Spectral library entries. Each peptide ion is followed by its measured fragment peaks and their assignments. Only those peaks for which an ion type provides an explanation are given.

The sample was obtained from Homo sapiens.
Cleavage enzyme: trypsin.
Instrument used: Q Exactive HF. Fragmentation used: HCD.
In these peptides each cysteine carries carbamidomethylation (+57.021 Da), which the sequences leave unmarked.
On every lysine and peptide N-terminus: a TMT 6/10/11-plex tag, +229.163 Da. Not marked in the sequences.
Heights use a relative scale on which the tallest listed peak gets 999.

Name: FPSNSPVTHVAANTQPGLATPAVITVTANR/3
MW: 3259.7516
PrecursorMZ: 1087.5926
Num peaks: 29
110.072 999 imm. H
155.081 92 int PG
175.119 89 y1
211.119 100 int TH-CO
230.170 643 whole tag
239.114 80 int TH
268.166 156 int PGL
349.243 151 a1
377.239 343 b1
589.812 315 b9-H2O^2
598.817 378 b9^2
648.351 292 b10^2
675.367 145 b4
683.870 289 b11^2
719.389 76 b12^2
734.403 81 a5
744.387 82 b5-H2O
762.398 424 b5
774.445 82 y7
930.525 152 a7
958.520 333 b7
1031.573 78 a8
1041.557 228 b8-H2O
1041.608 356 y10
1059.568 642 b8
1142.654 91 y11
1196.626 83 b9
1213.690 142 y12
1480.849 444 y15
Match probability: 99%

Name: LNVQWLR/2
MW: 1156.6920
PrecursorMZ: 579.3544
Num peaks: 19
158.093 226 y1-NH3
159.092 999 imm. W
175.119 744 y1
228.135 121 int VQ
230.170 888 whole tag
271.177 195 y2-NH3
288.203 80 y2
315.259 198 a1
342.177 121 int NVQ
343.254 281 b1
457.257 84 y3-NH3
457.297 662 b2
528.372 316 a3
556.367 489 b3
656.430 137 a4
684.425 920 b4
815.453 190 y6
842.509 154 a5
870.505 138 b5
Match probability: 99%

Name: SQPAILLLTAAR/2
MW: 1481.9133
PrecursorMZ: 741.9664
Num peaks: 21
158.093 128 y1-NH3
169.097 133 int PA
175.119 375 y1
229.130 96 y2-NH3
230.170 999 whole tag
282.181 171 int PAI
289.207 150 a1
317.202 439 b1
395.266 151 int PAIL
417.266 204 a2
427.250 79 b2-H2O
445.261 371 b2
508.350 110 int PAILL
613.351 331 b4
698.441 104 a5
726.435 470 b5
757.493 109 y7
839.519 356 b6
870.576 79 y8
952.604 191 b7
1038.667 550 y10
Match probability: 99%

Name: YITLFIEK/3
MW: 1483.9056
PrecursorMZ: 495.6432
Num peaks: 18
120.081 999 imm. F
230.170 504 whole tag
365.239 83 a1
376.276 359 y1
393.234 319 b1
478.323 75 a2
487.308 93 y2-H2O
505.318 519 y2
579.371 40 a3
589.355 269 b3-H2O
607.366 515 b3
618.401 168 y3
692.454 65 a4
702.439 100 b4-H2O
720.449 248 b4
765.472 34 y4
839.524 31 a5
867.518 49 b5
Match probability: 99%

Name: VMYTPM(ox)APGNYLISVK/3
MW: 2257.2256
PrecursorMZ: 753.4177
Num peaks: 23
136.076 307 imm. Y
155.082 169 int PG
230.170 999 whole tag
245.096 256 int PM(ox)
269.124 538 int PGN
301.243 141 a1
329.238 308 b1
376.276 799 y1
432.188 262 int PGNY
460.279 524 b2
475.344 322 y2
562.376 960 y3
595.348 134 a3
623.343 557 b3
675.460 607 y4
696.396 122 a4
706.380 235 b4-H2O
724.390 988 b4
788.544 240 y5
904.480 212 b6-CH4SO
968.479 169 b6
975.517 167 b7-CH4SO
1039.516 198 b7
Match probability: 99%